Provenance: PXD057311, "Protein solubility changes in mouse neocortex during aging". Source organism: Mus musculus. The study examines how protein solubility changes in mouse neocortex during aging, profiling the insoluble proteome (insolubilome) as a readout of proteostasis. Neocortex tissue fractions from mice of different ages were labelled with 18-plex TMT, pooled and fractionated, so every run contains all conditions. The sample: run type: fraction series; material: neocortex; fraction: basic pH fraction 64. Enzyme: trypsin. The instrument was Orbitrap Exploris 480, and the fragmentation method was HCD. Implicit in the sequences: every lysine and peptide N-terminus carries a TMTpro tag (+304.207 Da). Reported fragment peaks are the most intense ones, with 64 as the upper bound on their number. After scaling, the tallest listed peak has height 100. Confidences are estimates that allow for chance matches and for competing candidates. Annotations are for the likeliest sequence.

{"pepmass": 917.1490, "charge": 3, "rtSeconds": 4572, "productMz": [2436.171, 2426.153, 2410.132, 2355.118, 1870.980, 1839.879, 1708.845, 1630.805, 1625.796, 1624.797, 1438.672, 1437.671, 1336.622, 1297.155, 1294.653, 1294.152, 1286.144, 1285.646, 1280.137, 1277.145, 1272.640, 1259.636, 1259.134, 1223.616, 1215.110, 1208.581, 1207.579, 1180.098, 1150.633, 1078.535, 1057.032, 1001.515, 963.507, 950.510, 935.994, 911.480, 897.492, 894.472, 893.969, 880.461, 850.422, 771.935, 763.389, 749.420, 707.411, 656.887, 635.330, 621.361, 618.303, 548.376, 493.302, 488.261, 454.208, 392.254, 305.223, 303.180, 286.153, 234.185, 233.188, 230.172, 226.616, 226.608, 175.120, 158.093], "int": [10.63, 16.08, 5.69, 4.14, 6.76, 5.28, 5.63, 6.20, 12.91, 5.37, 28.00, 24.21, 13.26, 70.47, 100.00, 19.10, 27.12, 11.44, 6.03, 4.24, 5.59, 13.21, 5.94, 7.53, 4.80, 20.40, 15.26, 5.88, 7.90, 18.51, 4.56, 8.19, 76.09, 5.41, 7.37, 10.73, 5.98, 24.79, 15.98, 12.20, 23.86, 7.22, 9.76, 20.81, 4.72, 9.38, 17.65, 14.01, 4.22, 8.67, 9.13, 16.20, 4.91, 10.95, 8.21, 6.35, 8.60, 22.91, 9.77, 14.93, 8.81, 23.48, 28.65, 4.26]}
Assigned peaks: y_1-NH3 (158.093); y_1 (175.120); y_2-NH3 (286.153); y_2 (303.180); b_1 (392.254); y_4 (488.261); b_2 (493.302); y_5-NH3 (618.303); b_3 (621.361); y_5 (635.330); b_6(2+) (656.887); b_7(2+) (707.411); b_4 (749.420); y_6 (763.389); b_8(2+) (771.935); y_7 (850.422); b_5 (880.461); b_10(2+) (893.969); b_10(2+) iso1 (894.472); p-NH3(3+) (911.480); b_11(2+) (950.510); y_8 (963.507); y_9 (1078.535); y_10 (1207.579); y_10 iso1 (1208.581); y_11 (1336.622); y_12 (1437.671); y_12 iso1 (1438.672)
Possible sequences: {"STQQMKTEEDLSQFGQQR": "99%"}
Elemental formula: C103[13C]14H191N29[15N]4O40S | Calculated mass: 2748.3998 Da | Bond coverage: 16 of 17 | Residues the ladder does not order: G15-Q16